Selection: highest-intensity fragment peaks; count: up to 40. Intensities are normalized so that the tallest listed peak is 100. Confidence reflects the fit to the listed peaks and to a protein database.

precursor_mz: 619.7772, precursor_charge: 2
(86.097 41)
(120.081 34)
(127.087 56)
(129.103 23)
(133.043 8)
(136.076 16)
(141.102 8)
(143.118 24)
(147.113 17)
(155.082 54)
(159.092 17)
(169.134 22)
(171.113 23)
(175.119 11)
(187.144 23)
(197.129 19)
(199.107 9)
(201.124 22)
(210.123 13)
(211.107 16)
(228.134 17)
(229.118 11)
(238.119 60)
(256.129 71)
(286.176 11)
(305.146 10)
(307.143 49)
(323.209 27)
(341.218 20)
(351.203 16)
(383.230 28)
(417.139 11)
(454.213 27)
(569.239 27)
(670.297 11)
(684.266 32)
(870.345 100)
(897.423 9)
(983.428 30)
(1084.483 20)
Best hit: GPTIWDDFC[Carbamidomethyl]K - 0.99
Mods: carbamidomethylation on C9
Monoisotopic mass: 1237.5438 Da
Error: -3.2 ppm
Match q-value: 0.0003
Organism: Verticillium dahliae
Precursor neutral mass: 1237.540 Da
Interpreted peaks:
(86.097 41) imm(L/I)
(120.081 34) imm(F)
(127.087 56) a2
(129.103 23) y1-18
(133.043 8) imm(C(cam))
(136.076 16) unassigned
(141.102 8) unassigned
(143.118 24) unassigned
(147.113 17) y1
(155.082 54) b2
(159.092 17) imm(W)
(169.134 22) unassigned
(171.113 23) internal PT-28
(175.119 11) unassigned
(187.144 23) unassigned
(197.129 19) unassigned
(199.107 9) internal PT
(201.124 22) unassigned
(210.123 13) unassigned
(211.107 16) unassigned
(228.134 17) a3
(229.118 11) unassigned
(238.119 60) b3-18
(256.129 71) b3
(286.176 11) unassigned
(305.146 10) unassigned
(307.143 49) y2
(323.209 27) unassigned
(341.218 20) unassigned
(351.203 16) b4-18
(383.230 28) unassigned
(417.139 11) internal WDD
(454.213 27) y3
(569.239 27) y4
(670.297 11) unassigned
(684.266 32) y5
(870.345 100) y6
(897.423 9) unassigned
(983.428 30) y7
(1084.483 20) y8

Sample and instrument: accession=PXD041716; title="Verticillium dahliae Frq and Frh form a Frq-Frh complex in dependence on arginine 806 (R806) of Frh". Material from Verticillium dahliae JR2 was analysed. Experimental condition: strain: JR2; material: mycelium; medium: simulated xylem medium (liquid); time: 2 days. Digestion of the proteins employed trypsin. MS instrument: Q Exactive HF | fragmentation: HCD.